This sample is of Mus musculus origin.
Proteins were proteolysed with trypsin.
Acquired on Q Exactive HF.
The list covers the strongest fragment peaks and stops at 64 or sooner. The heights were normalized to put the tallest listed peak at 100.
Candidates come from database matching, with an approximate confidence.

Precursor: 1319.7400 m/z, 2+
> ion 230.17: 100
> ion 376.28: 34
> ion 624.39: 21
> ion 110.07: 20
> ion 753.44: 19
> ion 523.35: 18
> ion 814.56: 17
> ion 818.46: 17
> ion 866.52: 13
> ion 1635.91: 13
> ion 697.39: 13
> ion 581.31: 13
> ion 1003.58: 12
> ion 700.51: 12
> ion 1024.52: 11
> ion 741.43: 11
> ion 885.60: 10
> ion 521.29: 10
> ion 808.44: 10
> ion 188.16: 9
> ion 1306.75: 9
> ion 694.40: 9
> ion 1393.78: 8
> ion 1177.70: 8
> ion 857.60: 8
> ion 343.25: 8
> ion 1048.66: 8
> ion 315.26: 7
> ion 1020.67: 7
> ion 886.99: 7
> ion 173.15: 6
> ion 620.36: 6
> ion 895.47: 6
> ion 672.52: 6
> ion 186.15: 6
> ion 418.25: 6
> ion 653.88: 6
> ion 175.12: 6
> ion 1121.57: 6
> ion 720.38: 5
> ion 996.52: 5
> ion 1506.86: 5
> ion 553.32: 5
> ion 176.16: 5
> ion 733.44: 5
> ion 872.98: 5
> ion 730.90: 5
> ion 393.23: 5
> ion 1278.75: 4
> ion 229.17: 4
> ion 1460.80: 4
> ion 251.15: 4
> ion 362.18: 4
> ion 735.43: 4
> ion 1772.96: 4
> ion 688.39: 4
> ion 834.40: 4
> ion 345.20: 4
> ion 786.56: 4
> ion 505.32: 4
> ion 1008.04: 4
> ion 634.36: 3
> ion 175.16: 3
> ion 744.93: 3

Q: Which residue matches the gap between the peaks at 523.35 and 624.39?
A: The spacing of 101.04 matches threonine (T), whose residue mass is 101.05.

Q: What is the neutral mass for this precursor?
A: M = (m/z − 1.00728) × 2 = 2637.465 Da.

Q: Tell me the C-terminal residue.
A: It is lysine (K).

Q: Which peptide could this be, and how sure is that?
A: (tmt)-LK(tmt)NAYEESLEHLETFK(tmt) [99%]

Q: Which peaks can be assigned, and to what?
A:
mz,ion
230.17,cleaved tag
376.28,y1+
624.39,y3+
110.07,imm H
753.44,y4+
523.35,y2+
814.56,b3+
818.46,b10++
866.52,y5+
1635.91,b10+
697.39,b8++
1003.58,y6+
700.51,b2+
885.60,b4+
1306.75,b7+
1393.78,b8+
1177.70,b6+
857.60,a4+
343.25,b1+
1048.66,b5+
315.26,a1+
1020.67,a5+
886.99,b11++
672.52,a2+
1506.86,b9+
1278.75,a7+
251.15,int HL
735.43,y4-H2O+
1772.96,b11+
688.39,b8-H2O++
786.56,a3+
1008.04,b13++
744.93,b9-H2O++

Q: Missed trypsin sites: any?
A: 1, C-terminal to K2.

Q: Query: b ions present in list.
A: b1, b2, b3, b4, b5, b6, b7, b8, b9, b10, b11 and b13.